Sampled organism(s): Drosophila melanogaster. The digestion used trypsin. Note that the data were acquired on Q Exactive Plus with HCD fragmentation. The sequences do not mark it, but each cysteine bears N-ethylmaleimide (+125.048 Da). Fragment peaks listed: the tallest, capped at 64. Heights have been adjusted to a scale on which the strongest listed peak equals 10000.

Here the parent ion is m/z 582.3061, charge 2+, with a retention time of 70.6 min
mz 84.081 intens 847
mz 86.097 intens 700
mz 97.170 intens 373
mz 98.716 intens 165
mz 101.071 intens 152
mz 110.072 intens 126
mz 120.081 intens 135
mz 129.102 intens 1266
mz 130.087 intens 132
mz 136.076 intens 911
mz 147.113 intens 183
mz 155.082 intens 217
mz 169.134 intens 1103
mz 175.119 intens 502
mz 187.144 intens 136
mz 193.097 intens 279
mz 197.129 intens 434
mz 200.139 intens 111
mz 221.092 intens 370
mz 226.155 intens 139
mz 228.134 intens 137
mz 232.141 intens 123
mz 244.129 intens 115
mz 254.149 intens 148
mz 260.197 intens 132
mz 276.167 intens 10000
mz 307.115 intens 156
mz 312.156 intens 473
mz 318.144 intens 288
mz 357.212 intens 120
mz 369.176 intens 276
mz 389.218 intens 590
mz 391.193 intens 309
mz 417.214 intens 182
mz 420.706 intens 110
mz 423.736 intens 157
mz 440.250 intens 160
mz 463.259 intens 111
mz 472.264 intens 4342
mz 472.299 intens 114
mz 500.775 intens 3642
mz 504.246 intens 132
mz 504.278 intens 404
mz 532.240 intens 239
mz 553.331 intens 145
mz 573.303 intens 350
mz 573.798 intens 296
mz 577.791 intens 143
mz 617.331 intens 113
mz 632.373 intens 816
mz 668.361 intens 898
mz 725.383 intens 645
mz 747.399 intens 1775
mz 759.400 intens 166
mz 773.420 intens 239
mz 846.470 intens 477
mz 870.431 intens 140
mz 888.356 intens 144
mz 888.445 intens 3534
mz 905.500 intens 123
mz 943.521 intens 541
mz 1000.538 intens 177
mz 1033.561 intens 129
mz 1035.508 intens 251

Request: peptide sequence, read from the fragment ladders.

The precursor at m/z 582.3061 with charge 2+ has a neutral mass of 1162.598 Da.

y series, C-terminal end first, starting from the mass of water plus a proton (19.018):
y1 175.119: +156.101 = R
y2 276.167: +101.048 = T
y3 391.193: +115.026 = D
y4 504.278: +113.085 = L/I
y5 632.373: +128.095 = K
y6 747.399: +115.026 = D
y7 846.470: +99.071 = V
y8 943.521: +97.051 = P
y9 1000.538: +57.017 = G
From the last y ion to the whole peptide (MH+): 163.07 = Y

For the b series, read from the N-terminus and start from a proton (1.007):
b2 221.092: +220.085 = maybe G + Y; order not shown
b3 318.144: +97.052 = P
b4 417.214: +99.070 = V
b5 532.240: +115.026 = D
b7 773.420: +241.180 = maybe K + L/I; order not shown
b8 888.445: +115.025 = D
Mass difference, last b ion to MH+ minus H2O: 257.15 = maybe E + K, or R + T; order not shown

This spectrum was matched to YGPVDKLDTR, which has a computed mass of 1162.598 Da. The ladders do not distinguish L from I.

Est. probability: 99%
What each peak is: K-NH3 immonium at 84.081 | L/I immonium at 86.097 | Y immonium at 136.076 | int GP at 155.082 | int PV-CO at 169.134 | y1 at 175.119 | a2 at 193.097 | int PV at 197.129 | b2 at 221.092 | int DK at 244.129 | int GPV at 254.149 | y2 at 276.167 | int PVD at 312.156 | b3 at 318.144 | int DKL at 357.212 | int GPVD at 369.176 | a4 at 389.218 | y3 at 391.193 | b4 at 417.214 | y7++ at 423.736 | int PVDK at 440.250 | y8-H2O++ at 463.259 | y8++ at 472.264 | y9++ at 500.775 | a5 at 504.246 | y4 at 504.278 | b5 at 532.240 | int PVDKL at 553.331 | precursor-H2O++ at 573.303 | precursor-NH3++ at 573.798 | y5 at 632.373 | int PVDKLD at 668.361 | y6 at 747.399 | b7 at 773.420 | y7 at 846.470 | b8-H2O at 870.431 | b8 at 888.445 | y8 at 943.521 | y9 at 1000.538